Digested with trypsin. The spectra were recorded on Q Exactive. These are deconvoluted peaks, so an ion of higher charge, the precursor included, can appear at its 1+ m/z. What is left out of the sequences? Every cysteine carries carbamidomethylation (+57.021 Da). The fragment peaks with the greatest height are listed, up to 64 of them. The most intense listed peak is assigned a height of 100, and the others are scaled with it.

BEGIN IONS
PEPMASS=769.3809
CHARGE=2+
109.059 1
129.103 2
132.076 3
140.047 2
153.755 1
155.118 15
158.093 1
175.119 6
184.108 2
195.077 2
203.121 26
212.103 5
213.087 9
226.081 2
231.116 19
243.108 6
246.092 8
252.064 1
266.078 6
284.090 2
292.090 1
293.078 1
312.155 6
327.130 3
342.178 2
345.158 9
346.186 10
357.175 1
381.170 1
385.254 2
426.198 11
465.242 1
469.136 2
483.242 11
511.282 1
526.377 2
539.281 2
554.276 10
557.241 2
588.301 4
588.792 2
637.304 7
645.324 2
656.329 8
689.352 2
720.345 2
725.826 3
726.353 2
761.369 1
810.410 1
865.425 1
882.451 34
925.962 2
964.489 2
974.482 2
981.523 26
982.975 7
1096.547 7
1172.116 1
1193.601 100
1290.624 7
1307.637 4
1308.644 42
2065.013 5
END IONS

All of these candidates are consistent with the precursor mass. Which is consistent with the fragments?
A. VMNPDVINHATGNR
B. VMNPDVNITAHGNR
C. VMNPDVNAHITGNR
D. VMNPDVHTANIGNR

Option B.

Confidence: confident
Peak annotations:
y1-NH3: 158.093
y1: 175.119
int. NP-CO: 184.108
a2: 203.121
int. NP: 212.103
int. PD: 213.087
b2: 231.116
int. MN: 246.092
int. PDV: 312.155
int. NPD: 327.130
b3: 345.158
y3: 346.186
int. NPDV: 426.198
y4: 483.242
int. PDVNI: 539.281
y5: 554.276
b5: 557.241
y11-H2O++: 588.301
y11-NH3++: 588.792
y12-H2O++: 645.324
b8-H2O: 865.425
y8: 882.451
y9-NH3: 964.489
y9: 981.523
y10: 1096.547
y11: 1193.601
y12-NH3: 1290.624
y12: 1307.637